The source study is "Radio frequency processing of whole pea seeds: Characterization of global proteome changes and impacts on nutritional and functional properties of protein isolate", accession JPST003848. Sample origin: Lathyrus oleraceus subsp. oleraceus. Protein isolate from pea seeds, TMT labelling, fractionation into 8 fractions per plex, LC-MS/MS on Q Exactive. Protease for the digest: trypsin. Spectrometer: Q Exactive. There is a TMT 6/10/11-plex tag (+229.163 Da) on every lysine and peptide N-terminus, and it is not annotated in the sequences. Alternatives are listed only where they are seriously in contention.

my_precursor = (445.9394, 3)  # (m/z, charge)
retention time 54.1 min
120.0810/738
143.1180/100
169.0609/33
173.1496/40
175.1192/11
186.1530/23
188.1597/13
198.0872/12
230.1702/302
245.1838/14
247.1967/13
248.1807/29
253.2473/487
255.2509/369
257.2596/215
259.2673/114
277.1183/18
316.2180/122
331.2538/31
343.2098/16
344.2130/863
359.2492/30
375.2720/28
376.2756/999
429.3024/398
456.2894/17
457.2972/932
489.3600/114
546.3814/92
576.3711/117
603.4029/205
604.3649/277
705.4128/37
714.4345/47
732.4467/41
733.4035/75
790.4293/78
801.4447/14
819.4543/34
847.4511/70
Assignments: y1 = 376.2756 | y2 = 489.3600 | y2^2 = 245.1838 | y3 = 546.3814 | y4 = 603.4029 | y5 = 732.4467 | b1 = 344.2130 | b2 = 457.2972 | b3 = 604.3649 | b4 = 733.4035 | b5 = 790.4293 | b6 = 847.4511 | y1-NH3 = 359.2492 | y5-H2O = 714.4345 | a1 = 316.2180 | a2 = 429.3024 | a3 = 576.3711 | a4 = 705.4128 | a6 = 819.4543 | FE internal = 277.1183 | immonium F = 120.0810 | whole tag = 230.1702
First choice: NLFEGGIK (0.99)
Precursor error: -0.0 ppm
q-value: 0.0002
Order not fixed by the main ion series: none